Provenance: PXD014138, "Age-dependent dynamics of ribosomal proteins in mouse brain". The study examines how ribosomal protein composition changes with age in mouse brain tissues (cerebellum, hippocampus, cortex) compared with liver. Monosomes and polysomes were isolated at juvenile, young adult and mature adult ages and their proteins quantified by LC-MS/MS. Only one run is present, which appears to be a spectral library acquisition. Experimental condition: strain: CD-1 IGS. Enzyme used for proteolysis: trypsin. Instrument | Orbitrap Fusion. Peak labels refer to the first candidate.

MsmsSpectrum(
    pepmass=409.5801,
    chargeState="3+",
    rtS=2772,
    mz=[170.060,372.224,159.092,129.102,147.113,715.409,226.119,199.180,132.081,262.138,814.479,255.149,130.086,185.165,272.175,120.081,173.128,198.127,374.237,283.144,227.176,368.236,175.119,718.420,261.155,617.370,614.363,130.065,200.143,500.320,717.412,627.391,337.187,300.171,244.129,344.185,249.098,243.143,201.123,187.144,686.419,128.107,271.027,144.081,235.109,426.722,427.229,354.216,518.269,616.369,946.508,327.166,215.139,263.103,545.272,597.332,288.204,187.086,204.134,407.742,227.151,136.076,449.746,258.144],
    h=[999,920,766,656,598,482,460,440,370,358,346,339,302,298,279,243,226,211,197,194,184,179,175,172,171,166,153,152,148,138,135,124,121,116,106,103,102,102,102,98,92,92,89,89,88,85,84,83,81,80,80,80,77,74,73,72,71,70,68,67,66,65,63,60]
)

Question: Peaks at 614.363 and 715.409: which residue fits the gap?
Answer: Gap 101.046: threonine (T), residue mass 101.048.

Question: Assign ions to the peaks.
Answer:
  147.113 y1+
  372.224 y3+
  500.320 y4+
  614.363 y5+
  715.409 y6+
  814.479 y7+
  407.742 y7++
  300.171 b2+
  129.102 y1-H2O+
  130.086 y1-NH3+
  258.144 y2-NH3+
  354.216 y3-H2O+
  597.332 y5-NH3+
  272.175 a2+
  159.092 imm W

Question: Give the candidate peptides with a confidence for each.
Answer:
- WLIVTNKPQK: confident, 99%